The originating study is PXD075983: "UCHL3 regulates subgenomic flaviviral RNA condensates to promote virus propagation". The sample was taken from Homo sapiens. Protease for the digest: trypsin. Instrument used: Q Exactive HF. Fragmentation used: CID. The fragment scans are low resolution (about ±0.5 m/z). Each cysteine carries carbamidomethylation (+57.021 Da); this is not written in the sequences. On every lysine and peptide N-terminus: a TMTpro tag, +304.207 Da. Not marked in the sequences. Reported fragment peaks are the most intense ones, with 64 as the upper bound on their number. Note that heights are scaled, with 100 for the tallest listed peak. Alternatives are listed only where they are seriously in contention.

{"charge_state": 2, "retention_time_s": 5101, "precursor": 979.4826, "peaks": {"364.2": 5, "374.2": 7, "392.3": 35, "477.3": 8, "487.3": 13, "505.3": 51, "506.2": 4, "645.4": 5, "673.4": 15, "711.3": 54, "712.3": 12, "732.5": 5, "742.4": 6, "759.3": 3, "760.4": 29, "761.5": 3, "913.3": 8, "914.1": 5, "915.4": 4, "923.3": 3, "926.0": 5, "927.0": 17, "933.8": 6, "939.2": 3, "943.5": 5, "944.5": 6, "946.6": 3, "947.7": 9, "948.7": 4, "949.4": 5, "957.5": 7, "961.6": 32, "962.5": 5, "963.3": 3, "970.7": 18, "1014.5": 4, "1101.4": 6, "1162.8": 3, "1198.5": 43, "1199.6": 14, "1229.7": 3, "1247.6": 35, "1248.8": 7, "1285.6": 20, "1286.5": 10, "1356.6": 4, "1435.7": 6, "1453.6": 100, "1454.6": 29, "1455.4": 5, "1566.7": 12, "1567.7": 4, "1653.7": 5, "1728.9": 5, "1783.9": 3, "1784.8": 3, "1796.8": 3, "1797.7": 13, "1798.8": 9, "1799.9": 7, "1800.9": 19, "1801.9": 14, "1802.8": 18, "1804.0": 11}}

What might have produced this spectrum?
SLPASPSTSDFCQTR (0.99)

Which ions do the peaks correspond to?
364.2 a1, 392.3 b1, 477.3 a2, 487.3 b2-18, 505.3 b2, 506.2 b2 13C, 645.4 a4, 673.4 b4, 711.3 y5, 712.3 y5 13C, 732.5 a5, 742.4 b5-18, 760.4 b5, 761.5 b5 13C, 913.3 y7, 914.1 y7 13C, 944.5 b7, 970.7 prec-18^2+, 1014.5 y8, 1101.4 y9, 1198.5 y10, 1199.6 y10 13C, 1229.7 b10-18, 1247.6 b10, 1248.8 b10 13C, 1285.6 y11, 1286.5 y11 13C, 1356.6 y12, 1435.7 y13-18, 1453.6 y13, 1454.6 y13 13C, 1566.7 y14, 1567.7 y14 13C, 1783.9 b14, 1784.8 b14 13C

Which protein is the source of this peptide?
Afadin- and alpha-actinin-binding protein (SSX2IP, Q9Y2D8), residues 536 to 550.

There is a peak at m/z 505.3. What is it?
m/z 505.3: b2, the first 2 residues (SL), charge 1+.

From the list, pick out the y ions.
y5, y7, y8, y9, y10, y11, y12, y13 and y14.

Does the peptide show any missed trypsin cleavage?
No.